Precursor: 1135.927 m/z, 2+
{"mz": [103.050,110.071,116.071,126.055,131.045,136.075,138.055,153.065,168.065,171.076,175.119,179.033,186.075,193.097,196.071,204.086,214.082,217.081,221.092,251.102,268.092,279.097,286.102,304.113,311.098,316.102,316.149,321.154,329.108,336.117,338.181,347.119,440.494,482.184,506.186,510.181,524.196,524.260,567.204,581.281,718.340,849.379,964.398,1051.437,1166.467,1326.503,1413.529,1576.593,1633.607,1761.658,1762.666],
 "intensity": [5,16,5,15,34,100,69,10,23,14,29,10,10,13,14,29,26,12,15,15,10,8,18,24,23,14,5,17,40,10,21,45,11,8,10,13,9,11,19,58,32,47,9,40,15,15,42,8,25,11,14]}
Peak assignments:
136.075: Y immonium
581.281: y4+
849.379: y6+
347.119: b3+
1413.529: y11+
329.108: b3-H2O+
1051.437: y8+
131.045: b1+
718.340: y5+
175.119: y1+
214.082: b2-H2O+
1633.607: y13+
338.181: y2+
567.204: b5+
321.154: y2-NH3+
110.071: H immonium
1326.503: y10+
1166.467: y9+
251.102: internal YS
221.092: internal YG
1762.666: y15+ M+1
510.181: b4+
193.097: internal YG-CO
217.081: internal TD
1761.658: y15+
524.260: y3+
336.117: internal DYG
964.398: y7+
1576.593: y12+
482.184: a4+
279.097: internal DY
103.050: a1+
Interpretation: [+43.0058]-STDYGAGYSC[+57.0215]DSDMHGWYR (90%)
Chemical formula: C95H127N27O35S2
Calculated mass: 2269.8429 Da
Share of listed intensity explained: 70%
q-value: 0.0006
Protein's organism: Rattus norvegicus
Measured neutral mass: 2269.839 Da
Order not fixed by the main ion series: T2-D3

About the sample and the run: organism=Rattus norvegicus. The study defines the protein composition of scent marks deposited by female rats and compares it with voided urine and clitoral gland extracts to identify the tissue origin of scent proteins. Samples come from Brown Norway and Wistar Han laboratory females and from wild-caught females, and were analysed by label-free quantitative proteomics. Sample details: method: nanoLC-MS/MS, data-dependent acquisition, label-free. The digest was prepared with trypsin.